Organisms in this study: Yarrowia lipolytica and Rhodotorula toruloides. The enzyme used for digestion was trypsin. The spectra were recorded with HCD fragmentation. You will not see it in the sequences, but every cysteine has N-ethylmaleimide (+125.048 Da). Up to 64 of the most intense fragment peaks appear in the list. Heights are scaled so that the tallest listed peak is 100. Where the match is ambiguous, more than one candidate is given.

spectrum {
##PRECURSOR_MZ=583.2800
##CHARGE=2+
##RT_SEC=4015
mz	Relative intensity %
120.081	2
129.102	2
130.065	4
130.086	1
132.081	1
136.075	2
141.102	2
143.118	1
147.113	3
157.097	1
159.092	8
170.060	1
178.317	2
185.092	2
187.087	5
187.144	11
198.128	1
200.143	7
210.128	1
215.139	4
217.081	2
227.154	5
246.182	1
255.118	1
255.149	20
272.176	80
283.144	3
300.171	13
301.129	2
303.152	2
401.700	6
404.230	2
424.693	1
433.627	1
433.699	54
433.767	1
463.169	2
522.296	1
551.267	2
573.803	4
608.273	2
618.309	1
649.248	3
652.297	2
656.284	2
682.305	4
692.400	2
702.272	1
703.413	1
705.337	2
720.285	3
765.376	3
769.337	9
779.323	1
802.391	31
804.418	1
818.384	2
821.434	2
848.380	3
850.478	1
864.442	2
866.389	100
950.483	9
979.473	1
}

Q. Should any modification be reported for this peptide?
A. Yes. Reportable: oxidation on M6.

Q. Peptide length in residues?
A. Residue count: 9.

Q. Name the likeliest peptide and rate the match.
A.
  WIPSMM[Oxidation]WAK	95%
  WIPSM[Oxidation]MWAK	5%
The doubt is over which residue is modified.

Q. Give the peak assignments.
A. y1 = 147.113 | y3 = 404.230 | y4 = 551.267 | y5 = 682.305 | y6 = 769.337 | y7 = 866.389 | y7++ = 433.699 | y8 = 979.473 | b2 = 300.171 | y1-H2O = 129.102 | y1-NH3 = 130.086 | y5-CH4SO = 618.309 | y6-CH4SO = 705.337 | y7-CH4SO = 802.391 | y7-H2O = 848.380 | y7-CH4SO++ = 401.700 | y7-H2O++ = 424.693 | a2 = 272.176 | int. PS-CO = 157.097 | int. PS = 185.092 | int. PSMM[Oxidation] = 463.169 | int. PSMM[Oxidation]W = 649.248 | int. PSMM[Oxidation]WA = 720.285 | Imm-W = 159.092

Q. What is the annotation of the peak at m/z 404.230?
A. Ion y3 is the peak at m/z 404.230: the last 3 residues (WAK), charge 1+.

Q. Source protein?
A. Uncharacterized protein (Rt10032_c03g1520, A0A511KAU9, Rhodotorula toruloides), residues 69 to 77 (not unique: other genes encoding it, 3).